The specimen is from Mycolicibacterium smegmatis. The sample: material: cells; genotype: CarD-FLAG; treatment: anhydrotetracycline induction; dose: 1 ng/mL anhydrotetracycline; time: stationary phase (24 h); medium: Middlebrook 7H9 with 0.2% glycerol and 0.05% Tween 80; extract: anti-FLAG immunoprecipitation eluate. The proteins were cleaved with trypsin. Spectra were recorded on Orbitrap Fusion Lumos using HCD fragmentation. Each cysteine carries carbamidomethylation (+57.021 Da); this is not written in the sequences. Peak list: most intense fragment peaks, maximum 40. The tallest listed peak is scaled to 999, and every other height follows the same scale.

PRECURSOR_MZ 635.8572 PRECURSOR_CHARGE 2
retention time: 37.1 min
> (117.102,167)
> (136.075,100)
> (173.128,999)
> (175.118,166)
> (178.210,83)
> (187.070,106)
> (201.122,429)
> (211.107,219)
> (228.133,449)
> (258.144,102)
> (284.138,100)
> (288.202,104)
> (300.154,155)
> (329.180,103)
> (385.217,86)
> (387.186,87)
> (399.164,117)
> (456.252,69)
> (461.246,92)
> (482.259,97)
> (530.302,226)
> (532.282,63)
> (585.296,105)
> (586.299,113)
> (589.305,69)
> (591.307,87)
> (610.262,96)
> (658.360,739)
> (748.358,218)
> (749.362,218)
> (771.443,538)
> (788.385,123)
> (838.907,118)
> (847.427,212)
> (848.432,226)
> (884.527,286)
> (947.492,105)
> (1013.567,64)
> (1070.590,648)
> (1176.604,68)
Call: TVGELIQNQIR - 99%
Precursor error: -3.3 ppm; Share of listed intensity explained: 58%; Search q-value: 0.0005; Source protein: DNA-directed RNA polymerase subunit beta (rpoB, P60281); Position in protein: 371-381; Order taken from the database: T1-V2, N8-Q9
Annotation:
175.118	y1
288.202	y2
530.302	y4
658.360	y5
771.443	y6
884.527	y7
1013.567	y8
1070.590	y9
201.122	b2
258.144	b3
387.186	b4
482.259	b5-18
173.128	a2
187.070	GE internal
300.154	GEL internal